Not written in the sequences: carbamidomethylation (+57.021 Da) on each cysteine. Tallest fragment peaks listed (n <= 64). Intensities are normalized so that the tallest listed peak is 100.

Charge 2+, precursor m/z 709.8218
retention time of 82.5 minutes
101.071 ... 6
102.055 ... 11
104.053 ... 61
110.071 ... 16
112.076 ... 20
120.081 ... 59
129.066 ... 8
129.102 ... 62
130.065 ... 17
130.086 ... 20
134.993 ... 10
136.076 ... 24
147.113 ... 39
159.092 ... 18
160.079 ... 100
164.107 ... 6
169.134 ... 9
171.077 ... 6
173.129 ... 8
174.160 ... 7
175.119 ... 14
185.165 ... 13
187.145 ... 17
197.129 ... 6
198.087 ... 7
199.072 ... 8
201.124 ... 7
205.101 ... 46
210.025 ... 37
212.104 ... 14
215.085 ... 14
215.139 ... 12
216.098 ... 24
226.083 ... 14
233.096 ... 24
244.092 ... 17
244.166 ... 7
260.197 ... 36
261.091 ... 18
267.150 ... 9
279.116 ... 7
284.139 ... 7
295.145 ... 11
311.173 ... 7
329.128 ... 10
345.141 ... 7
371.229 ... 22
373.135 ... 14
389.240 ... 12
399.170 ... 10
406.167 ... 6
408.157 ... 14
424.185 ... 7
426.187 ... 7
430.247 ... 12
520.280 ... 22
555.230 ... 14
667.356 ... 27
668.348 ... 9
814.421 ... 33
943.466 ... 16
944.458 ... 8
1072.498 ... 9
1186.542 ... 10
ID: MTNEEFFMEIK
Probability correct: 0.99
PTMs: none
Molecular formula: C63H95N13O20S2
Mass error: +2.3 ppm
Share of listed intensity explained: 52%
Backbone bonds with an ion: 9 of 10
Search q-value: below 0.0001
Protein: DnaJ domain-containing protein (BN1205_108850, B9QP20)
Position in protein: 113-123
Taxon: Toxoplasma gondii
Stretches of unproven order: M1-T2
Peaks accounted for: y1-H2O 129.102; M immonium 104.053; F immonium 120.081; a2 205.101; y1 147.113; y2 260.197; y6 814.421; y5 667.356; b2 233.096; y4 520.280; y3-H2O 371.229; y1-NH3 130.086; y7 943.466; b2-H2O 215.085; internal-FME 408.157; internal-NEE 373.135; internal-EFFM 555.230; y3 389.240; E immonium 102.055; b3-H2O 329.128; y9 1186.542; y8 1072.498; internal-TNE 345.141; internal-EFF 424.185; internal-FFM 426.187

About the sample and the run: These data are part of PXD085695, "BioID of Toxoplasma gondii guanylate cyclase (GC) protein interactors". The biological material was derived from Toxoplasma gondii RH. The sample: strain: RH; material: tachyzoites (purified from human foreskin fibroblasts); treatment: biotin 160 µM; time: 18 h; medium: D10 medium on human foreskin fibroblasts; extract: streptavidin pull-down of biotinylated proteins, on-bead trypsin digest. For digestion, trypsin was used. The experiment used Q Exactive as its mass spectrometer.